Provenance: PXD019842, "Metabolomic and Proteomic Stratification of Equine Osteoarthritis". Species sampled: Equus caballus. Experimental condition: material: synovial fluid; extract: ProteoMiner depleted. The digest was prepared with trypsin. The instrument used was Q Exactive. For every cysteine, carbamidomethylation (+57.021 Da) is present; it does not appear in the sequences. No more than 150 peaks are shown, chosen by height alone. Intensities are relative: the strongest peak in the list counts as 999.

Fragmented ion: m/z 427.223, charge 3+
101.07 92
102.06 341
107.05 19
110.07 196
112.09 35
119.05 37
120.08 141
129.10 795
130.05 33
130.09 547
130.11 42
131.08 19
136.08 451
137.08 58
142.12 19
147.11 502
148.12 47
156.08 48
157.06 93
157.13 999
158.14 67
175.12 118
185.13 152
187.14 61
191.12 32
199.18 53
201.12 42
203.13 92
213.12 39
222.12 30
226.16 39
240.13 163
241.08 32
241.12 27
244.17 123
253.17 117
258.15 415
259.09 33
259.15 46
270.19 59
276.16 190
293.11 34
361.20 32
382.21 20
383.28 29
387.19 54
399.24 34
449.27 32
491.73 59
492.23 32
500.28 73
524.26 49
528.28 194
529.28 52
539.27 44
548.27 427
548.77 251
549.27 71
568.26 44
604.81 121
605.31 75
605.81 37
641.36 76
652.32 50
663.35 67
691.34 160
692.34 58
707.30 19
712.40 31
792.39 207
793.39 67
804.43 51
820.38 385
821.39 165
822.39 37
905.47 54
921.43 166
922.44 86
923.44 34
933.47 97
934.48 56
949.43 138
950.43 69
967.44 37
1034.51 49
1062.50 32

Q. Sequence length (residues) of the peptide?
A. 10 residues in total.

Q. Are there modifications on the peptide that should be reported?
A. No, none.

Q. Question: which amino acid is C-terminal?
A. Lysine, symbol K.

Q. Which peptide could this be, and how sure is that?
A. ALIREEYEEK
ID confidence: 99%
Lower-ranked matches: none found

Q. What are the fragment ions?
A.
102.06  imm E
112.09  imm R-NH3
129.10  y_1-H2O
130.09  y_1-NH3
130.11  y_1-H2O isotope
136.08  imm Y
137.08  imm Y isotope
147.11  y_1
148.12  y_1 isotope
157.13  a_2
158.14  a_2 isotope
185.13  b_2
241.08  EE-H2O internal
258.15  y_2-H2O
259.09  EE internal
259.15  y_2-H2O isotope
270.19  IR internal
276.16  y_2
293.11  EY internal
383.28  LIR internal
387.19  y_3-H2O
399.24  IRE internal
491.73  y_7++
492.23  y_7++ isotope
528.28  IREE internal
529.28  IREE internal isotope
539.27  y_8-H2O++
548.27  y_8++
548.77  y_8++ isotope
549.27  y_8++ 2nd isotope
568.26  y_4
604.81  y_9++
605.31  y_9++ isotope
605.81  y_9++ 2nd isotope
712.40  b_6

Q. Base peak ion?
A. Peak at m/z 157.13, assigned a_2: the first 2 residues (AL), charge 1+, minus CO.